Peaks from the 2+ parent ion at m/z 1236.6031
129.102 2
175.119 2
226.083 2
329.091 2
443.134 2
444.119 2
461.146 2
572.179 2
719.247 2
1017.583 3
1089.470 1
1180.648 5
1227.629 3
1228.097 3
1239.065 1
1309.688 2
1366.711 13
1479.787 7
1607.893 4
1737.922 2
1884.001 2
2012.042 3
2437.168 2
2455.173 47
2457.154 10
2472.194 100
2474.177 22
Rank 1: QNCDQFEKLGEYGFQNALIVR
Confidence in the match: good
Molecular formula: C109H166N30O34S
Monoisotopic mass: 2471.1903 Da
Explained intensity: 64%
Cleavages seen: 9 of 20
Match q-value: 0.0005
From protein: Albumin (ALB, P02769)
Position in protein: 413-433
Precursor neutral mass: 2471.192 Da
Stretches of unproven order: Q1-D4, F6-E7, G13-V20
Marked peaks: [(175.119, "y1"), (1017.583, "y9"), (1180.648, "y10"), (1309.688, "y11"), (1366.711, "y12"), (1479.787, "y13"), (1607.893, "y14"), (1884.001, "y16"), (2012.042, "y17"), (461.146, "b4"), (226.083, "b2-NH3"), (329.091, "b3-NH3"), (443.134, "b4-H2O"), (444.119, "b4-NH3"), (572.179, "b5-NH3"), (719.247, "b6-NH3"), (1089.470, "b9-NH3"), (1228.097, "p-NH3 2+"), (2472.194, "p")]

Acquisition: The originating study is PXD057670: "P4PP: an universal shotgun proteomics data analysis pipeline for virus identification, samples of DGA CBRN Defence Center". The sample: strain: Vero; material: cell culture supernatant; extract: SP3 bead-based trypsin digest. Proteolysis: trypsin. The peptides were measured on Q Exactive.